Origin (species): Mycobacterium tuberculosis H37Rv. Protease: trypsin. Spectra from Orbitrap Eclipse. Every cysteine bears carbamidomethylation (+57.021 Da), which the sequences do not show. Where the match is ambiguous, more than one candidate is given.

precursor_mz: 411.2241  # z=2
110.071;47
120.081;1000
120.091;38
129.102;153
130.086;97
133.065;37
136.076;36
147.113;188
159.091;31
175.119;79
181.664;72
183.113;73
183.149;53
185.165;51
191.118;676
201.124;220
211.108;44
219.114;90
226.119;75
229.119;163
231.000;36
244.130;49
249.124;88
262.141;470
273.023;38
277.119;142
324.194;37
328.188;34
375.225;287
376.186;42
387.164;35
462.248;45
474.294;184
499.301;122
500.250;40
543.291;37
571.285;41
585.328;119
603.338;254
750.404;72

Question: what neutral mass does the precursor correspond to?
The neutral mass is 820.434 Da, from (m/z − 1.00728) × 2.

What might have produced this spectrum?
- AFEVLDK, 0.99

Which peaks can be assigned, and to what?
120.081	F immonium
191.118	a(2)
262.141	y(2)
375.225	y(3)
603.338	y(5)
201.124	EV-28 internal
147.113	y(1)
474.294	y(4)
229.119	EV internal
129.102	y(1)-18
277.119	FE internal
585.328	y(5)-18
130.086	y(1)-17
219.114	b(2)
249.124	FE-28 internal
750.404	y(6)
244.130	y(2)-18
211.108	EV-18 internal
376.186	FEV internal
328.188	VLD internal

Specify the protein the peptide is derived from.
O-succinylhomoserine sulfhydrylase (metZ, P9WGB5), residues 336 to 342.

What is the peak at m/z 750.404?
m/z: 750.404 | Ion: y(6) | Description: the last 6 residues (FEVLDK), charge 1+

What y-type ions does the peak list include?
y1, y2, y3, y4, y5 and y6.

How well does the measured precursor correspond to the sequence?
Calculation gives m/z 411.2238, hence an error of +0.7 ppm.